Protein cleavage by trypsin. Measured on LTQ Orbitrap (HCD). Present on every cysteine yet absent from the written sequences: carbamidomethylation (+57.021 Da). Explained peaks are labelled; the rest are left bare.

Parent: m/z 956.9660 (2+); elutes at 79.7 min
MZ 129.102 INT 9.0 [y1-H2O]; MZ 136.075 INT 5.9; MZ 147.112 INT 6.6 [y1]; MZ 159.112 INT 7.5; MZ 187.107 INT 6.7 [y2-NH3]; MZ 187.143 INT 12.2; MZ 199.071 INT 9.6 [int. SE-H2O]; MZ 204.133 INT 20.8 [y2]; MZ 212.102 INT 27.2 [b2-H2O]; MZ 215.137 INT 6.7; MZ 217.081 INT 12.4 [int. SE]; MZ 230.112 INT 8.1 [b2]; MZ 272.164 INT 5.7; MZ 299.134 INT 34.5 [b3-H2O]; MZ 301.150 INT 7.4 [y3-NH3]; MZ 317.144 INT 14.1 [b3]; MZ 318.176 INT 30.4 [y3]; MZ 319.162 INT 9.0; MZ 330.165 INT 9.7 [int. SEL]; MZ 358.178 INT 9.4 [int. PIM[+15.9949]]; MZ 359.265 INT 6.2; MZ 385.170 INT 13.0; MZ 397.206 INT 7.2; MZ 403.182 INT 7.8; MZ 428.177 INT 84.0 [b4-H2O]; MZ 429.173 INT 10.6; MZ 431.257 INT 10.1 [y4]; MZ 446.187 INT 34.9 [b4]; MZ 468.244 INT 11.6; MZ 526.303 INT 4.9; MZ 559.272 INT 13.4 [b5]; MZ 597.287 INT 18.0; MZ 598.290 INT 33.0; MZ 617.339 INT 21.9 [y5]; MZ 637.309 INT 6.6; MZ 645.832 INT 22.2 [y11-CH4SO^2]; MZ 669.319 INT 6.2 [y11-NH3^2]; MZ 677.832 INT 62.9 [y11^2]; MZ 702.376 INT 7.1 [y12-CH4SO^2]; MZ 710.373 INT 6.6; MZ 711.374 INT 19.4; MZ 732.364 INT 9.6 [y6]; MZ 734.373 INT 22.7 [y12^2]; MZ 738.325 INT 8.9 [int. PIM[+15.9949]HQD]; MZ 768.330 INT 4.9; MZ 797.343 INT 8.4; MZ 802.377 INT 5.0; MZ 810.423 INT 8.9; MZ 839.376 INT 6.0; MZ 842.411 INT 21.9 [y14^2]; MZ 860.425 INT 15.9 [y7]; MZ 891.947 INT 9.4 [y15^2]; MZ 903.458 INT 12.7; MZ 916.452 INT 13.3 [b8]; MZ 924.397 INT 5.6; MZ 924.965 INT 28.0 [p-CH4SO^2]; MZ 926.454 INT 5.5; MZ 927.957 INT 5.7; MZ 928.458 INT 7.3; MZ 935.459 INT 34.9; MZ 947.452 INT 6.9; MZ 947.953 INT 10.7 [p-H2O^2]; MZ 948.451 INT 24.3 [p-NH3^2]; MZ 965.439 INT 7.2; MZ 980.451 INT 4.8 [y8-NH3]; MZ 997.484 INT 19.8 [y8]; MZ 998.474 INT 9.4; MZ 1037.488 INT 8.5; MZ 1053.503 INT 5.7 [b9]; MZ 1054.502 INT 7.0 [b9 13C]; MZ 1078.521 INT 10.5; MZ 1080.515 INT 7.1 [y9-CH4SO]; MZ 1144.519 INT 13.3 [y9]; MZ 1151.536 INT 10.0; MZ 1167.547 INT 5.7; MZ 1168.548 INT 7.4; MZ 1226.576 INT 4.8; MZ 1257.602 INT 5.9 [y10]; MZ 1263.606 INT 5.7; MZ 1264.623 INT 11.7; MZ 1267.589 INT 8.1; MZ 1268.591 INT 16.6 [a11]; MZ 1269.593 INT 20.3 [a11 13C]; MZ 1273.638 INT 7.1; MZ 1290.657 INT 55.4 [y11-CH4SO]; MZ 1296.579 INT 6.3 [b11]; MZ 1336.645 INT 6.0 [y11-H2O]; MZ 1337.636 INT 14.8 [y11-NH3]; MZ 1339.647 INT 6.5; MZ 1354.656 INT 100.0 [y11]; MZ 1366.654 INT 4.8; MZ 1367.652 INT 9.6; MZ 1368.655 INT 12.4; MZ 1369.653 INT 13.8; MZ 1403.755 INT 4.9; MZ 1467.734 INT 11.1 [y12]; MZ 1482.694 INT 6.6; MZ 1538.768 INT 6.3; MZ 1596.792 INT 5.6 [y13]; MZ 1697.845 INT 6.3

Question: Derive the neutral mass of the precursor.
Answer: 1911.917 Da, where the mass equals 2 times (m/z − 1.00728).

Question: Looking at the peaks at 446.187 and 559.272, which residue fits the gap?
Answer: A gap of 113.085 fits leucine or isoleucine (L/I), residue mass 113.084.

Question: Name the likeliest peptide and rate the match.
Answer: [+43.0058]-SVSELPIM[+15.9949]HQDWLNGK [90%]

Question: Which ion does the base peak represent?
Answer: m/z 1354.656 corresponds to y11, i.e. the last 11 residues (PIMHQDWLNGK), charge 1+.